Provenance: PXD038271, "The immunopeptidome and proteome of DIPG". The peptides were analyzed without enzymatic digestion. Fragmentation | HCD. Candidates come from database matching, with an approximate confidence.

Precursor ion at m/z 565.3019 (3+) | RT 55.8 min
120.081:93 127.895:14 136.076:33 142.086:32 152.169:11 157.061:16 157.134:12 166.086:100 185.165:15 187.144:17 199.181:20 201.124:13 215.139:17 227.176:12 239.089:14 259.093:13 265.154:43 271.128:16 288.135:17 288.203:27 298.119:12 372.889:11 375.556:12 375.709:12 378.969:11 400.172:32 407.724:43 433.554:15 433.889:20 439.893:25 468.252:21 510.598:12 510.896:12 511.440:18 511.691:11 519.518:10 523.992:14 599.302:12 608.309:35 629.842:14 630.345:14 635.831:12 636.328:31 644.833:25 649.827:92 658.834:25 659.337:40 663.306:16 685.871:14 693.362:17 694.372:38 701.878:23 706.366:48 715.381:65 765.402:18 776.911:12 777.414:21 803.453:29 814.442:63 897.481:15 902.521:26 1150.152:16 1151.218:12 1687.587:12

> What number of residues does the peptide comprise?
A total of 14 residues.

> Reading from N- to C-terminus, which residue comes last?
Residue: phenylalanine (F).

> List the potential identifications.
(+42.01)-VEEVQKHSVHTLVF (0.99)

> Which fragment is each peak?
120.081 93 imm F
127.895 14 unassigned
136.076 33 unassigned
142.086 32 b1
152.169 11 unassigned
157.061 16 unassigned
157.134 12 unassigned
166.086 100 y1
185.165 15 unassigned
187.144 17 unassigned
199.181 20 unassigned
201.124 13 unassigned
215.139 17 unassigned
227.176 12 unassigned
239.089 14 unassigned
259.093 13 unassigned
265.154 43 y2
271.128 16 b2
288.135 17 unassigned
288.203 27 unassigned
298.119 12 unassigned
372.889 11 unassigned
375.556 12 unassigned
375.709 12 unassigned
378.969 11 unassigned
400.172 32 b3
407.724 43 unassigned
433.554 15 unassigned
433.889 20 unassigned
439.893 25 unassigned
468.252 21 unassigned
510.598 12 unassigned
510.896 12 unassigned
511.440 18 unassigned
511.691 11 unassigned
519.518 10 unassigned
523.992 14 unassigned
599.302 12 b10-H2O^2
608.309 35 b10^2
629.842 14 unassigned
630.345 14 unassigned
635.831 12 unassigned
636.328 31 unassigned
644.833 25 unassigned
649.827 92 b11-H2O^2
658.834 25 b11^2
659.337 40 unassigned
663.306 16 unassigned
685.871 14 unassigned
693.362 17 unassigned
694.372 38 unassigned
701.878 23 unassigned
706.366 48 b12-H2O^2
715.381 65 b12^2
765.402 18 unassigned
776.911 12 y13^2
777.414 21 y13^2 iso1
803.453 29 unassigned
814.442 63 unassigned
897.481 15 unassigned
902.521 26 unassigned
1150.152 16 unassigned
1151.218 12 unassigned
1687.587 12 unassigned

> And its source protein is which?
Pleiotropic regulator 1 (PLRG1, O43660), residues 2 to 15.

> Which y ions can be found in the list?
y1, y2 and y13.

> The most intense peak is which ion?
The signal at m/z 166.086 is annotated y1: the last residue (F), charge 1+.

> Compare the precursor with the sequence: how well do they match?
Calculated m/z 565.3018 implies an error of +0.2 ppm.